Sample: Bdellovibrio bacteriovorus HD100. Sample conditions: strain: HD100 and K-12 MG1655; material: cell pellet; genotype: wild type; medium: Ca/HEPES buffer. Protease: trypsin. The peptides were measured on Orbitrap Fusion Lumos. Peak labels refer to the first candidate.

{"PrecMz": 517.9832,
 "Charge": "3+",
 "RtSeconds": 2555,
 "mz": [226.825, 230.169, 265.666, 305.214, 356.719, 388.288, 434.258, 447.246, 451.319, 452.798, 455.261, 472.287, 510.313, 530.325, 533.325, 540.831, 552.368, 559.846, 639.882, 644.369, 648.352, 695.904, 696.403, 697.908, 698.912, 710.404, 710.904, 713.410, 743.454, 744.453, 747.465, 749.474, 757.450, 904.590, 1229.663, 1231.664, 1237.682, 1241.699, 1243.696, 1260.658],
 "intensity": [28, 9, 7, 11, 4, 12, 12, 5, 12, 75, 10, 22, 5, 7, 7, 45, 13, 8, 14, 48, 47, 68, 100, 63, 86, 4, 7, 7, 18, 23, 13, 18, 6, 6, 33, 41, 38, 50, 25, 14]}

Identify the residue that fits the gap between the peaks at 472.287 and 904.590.
The gap amounts to 432.303; the matching residue is lysine (K) with a TMTpro tag at residue mass 432.302.

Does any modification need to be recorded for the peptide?
Affirmative: a TMTpro tag on the N-terminus and a TMTpro tag on K4.

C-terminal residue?
Arginine (R)

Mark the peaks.
y4+ 472.287
y5+ +K(tmtpro) 904.590
y5++ 452.798
y6++ +D 510.313
y7++ +V 559.846
b1+ +(tmtpro)-E 434.258
b2+ +V 533.325
b3+ +D 648.352
b4++ +K(tmtpro) 540.831
b6++ +PT 639.882
y4-NH3+ 455.261
VDK(tmtpro)P internal 744.453
cleaved tag 305.214

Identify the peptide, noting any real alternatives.
(tmtpro)-EVDK(tmtpro)PTVR [99%]

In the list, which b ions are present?
b1, b2, b3, b4 and b6.

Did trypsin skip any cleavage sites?
No missed cleavages.

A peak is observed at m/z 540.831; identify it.
The peak at m/z 540.831 is the ion b4++, which here means the first 4 residues (EVDK), charge 2+.

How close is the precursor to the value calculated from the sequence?
Computed m/z 517.9832, giving 0.0 ppm error.